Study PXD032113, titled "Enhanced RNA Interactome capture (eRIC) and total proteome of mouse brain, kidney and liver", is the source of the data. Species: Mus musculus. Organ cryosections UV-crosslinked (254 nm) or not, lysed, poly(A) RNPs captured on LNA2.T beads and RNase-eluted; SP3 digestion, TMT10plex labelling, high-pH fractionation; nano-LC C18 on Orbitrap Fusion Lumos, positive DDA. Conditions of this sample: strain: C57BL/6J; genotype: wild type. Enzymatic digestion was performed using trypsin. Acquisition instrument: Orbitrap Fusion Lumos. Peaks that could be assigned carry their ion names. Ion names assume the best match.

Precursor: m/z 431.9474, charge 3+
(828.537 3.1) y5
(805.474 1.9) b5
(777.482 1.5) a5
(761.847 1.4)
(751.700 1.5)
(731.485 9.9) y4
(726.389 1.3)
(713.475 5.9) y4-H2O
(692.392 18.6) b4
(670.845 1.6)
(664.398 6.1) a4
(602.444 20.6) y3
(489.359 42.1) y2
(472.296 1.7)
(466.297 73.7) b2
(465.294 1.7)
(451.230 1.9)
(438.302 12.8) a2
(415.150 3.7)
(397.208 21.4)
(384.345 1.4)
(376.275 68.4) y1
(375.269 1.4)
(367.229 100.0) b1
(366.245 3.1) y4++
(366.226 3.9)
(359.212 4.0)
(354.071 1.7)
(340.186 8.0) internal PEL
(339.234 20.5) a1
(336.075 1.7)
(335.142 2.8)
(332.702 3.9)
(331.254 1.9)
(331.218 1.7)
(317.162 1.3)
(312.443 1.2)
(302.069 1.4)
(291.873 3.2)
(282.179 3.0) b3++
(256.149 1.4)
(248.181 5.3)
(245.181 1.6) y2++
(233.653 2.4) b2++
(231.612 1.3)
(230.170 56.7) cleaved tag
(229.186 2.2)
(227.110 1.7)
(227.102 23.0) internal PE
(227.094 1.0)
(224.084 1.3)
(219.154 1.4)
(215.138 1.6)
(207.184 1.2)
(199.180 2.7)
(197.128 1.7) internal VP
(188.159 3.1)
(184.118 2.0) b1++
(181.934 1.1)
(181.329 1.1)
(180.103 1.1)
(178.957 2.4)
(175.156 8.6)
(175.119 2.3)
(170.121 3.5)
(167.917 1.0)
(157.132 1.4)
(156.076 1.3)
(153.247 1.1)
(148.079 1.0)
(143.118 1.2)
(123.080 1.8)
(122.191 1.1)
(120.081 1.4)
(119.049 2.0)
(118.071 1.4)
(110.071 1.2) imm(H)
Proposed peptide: (+229.16)-HVPELIK(+229.16)
Assignment confidence: 0.98
Formula: C55[13C]8H106N12[15N]2O14; Monoisotopic mass: 1292.8222 Da; Precursor mass error: -1.4 ppm; Backbone bonds with an ion: 6 of 6; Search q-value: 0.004; From protein: Leucine-rich PPR motif-containing protein, mitochondrial (Lrpprc, Q6PB66)